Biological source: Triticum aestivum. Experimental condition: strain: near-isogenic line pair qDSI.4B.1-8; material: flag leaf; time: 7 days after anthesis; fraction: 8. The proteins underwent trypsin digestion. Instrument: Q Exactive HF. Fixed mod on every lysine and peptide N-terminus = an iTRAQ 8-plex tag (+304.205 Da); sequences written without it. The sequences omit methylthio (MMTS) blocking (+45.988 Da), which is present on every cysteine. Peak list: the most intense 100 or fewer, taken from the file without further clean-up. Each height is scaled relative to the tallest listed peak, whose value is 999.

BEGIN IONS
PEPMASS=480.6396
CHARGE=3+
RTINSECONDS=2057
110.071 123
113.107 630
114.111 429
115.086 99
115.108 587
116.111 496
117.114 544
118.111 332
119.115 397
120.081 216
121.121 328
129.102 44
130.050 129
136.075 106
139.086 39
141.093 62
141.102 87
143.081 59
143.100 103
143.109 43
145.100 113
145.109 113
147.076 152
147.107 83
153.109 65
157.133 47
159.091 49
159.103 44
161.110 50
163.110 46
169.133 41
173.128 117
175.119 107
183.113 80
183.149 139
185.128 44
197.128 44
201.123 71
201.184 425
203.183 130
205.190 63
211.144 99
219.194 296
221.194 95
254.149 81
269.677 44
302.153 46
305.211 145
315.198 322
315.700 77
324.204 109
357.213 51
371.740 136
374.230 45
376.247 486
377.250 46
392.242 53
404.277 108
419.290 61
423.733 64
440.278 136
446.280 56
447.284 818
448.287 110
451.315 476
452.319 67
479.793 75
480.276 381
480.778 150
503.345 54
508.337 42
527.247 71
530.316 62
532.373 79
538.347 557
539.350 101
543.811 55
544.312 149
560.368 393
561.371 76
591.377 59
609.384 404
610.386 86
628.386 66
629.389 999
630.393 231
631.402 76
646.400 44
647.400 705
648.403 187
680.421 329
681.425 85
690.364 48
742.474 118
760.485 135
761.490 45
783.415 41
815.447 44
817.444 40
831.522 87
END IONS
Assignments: 451.315 y1 +K; 538.347 y2 +S; 269.677 y2^2; 609.384 y3 +A; 680.421 y4 +A; 376.247 b1 +A; 447.284 b2 +A; 560.368 b3 +I; 647.400 b4 +S; 760.485 b5 +I; 831.522 b6 +A; 591.377 y3-18; 629.389 b4-18; 742.474 b5-18; 419.290 a2; 532.373 a3; 115.086 internal-AA-28; 143.081 internal-AA; 157.133 internal-AI-28; 173.128 internal-IS-28; 183.113 internal-IS-18; 185.128 internal-AI; 201.123 internal-IS; 305.211 intact tag; 113.107 tag reporter; 114.111 tag reporter; 115.108 tag reporter; 116.111 tag reporter; 117.114 tag reporter; 118.111 tag reporter; 119.115 tag reporter; 121.121 tag reporter; 377.250 b1 13C; 448.287 b2 13C; 452.319 y1 13C; 539.350 y2 13C; 561.371 b3 13C; 610.386 y3 13C; 630.393 b4-18 13C; 648.403 b4 13C; 681.425 y4 13C; 761.490 b5 13C
Ranked matches:
  AAISIAASK: secure
Modifications: only the fixed ones
Molecular formula: C50[13C]14H114N16[15N]2O18
Monoisotopic mass: 1438.8969 Da
Precursor error: +0.1 ppm
Matched intensity: 66%
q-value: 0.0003
Precursor neutral mass: 1438.897 Da
Stretches of unproven order: none